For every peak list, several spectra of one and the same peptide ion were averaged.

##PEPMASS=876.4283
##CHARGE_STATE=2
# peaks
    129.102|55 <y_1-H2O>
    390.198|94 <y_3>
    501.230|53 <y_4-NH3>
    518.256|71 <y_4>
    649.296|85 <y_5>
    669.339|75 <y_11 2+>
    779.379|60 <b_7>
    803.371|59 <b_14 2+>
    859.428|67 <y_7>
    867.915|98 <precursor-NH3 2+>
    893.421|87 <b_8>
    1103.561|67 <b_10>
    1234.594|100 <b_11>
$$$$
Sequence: IGEDAHRNPLMQNEK
Assignment confidence: 95%
PTMs: none; Formula: C72H118N24O25S; Calculated monoisotopic mass: 1750.8421 Da; Matched intensity: 100%; Protein match: Phosphoethanolamine transferase EptA (eptA, P30845); Protein positions: 219-233

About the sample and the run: Taxon: Escherichia coli. Fragmentation was done with HCD.